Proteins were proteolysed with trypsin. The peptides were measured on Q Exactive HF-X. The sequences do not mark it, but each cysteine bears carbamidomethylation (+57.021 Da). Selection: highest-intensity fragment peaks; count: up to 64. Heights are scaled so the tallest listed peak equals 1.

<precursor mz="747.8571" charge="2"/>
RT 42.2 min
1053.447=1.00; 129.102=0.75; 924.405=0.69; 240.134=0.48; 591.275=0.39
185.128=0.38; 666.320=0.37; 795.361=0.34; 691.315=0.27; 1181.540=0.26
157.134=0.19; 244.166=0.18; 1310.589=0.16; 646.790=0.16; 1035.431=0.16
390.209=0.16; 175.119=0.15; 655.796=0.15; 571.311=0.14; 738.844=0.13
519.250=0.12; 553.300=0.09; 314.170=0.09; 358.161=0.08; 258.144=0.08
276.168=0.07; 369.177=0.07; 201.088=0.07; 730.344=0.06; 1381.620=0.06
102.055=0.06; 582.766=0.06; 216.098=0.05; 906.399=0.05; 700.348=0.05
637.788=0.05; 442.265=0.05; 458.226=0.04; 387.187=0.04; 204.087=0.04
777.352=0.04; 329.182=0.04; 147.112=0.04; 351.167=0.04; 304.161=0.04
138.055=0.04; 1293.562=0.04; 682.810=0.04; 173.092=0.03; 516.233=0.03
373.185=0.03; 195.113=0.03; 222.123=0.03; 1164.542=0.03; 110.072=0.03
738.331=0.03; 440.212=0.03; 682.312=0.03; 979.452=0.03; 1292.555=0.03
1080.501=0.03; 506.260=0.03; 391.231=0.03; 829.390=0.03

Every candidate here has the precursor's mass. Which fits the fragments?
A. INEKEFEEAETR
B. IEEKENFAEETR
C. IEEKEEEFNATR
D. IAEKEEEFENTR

Option D, IAEKEEEFENTR. Matches (b and y ions) = 4 for A, 4 for B, 5 for C and 20 for D.

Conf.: very high, 99%
Interpreted peaks: imm(E) at 102.06, a2 at 157.13, int AE-CO at 173.09, y1 at 175.12, b2 at 185.13, int AE at 201.09, int NT at 216.10, int EK-H2O at 240.13, int EK at 258.14, y2 at 276.17, b3 at 314.17, int AEK at 329.18, int EKE-H2O at 369.18, y3-NH3 at 373.19, int EKE at 387.19, y3 at 390.21, b4 at 442.27, int AEKE at 458.23, int EKEE at 516.23, y4 at 519.25, b5-H2O at 553.30, b5 at 571.31, y9-NH3^2 at 582.77, y9^2 at 591.28, y10-H2O^2 at 646.79, y10^2 at 655.80, y5 at 666.32, y11-H2O^2 at 682.31, y11-H2O^2 isotope at 682.81, y11^2 at 691.32, b6 at 700.35, y6-H2O at 777.35, y6 at 795.36, b7 at 829.39, y7-H2O at 906.40, y7 at 924.41, y8-H2O at 1035.43, y8 at 1053.45, y9 at 1181.54, y10-NH3 at 1293.56, y10 at 1310.59, y11 at 1381.62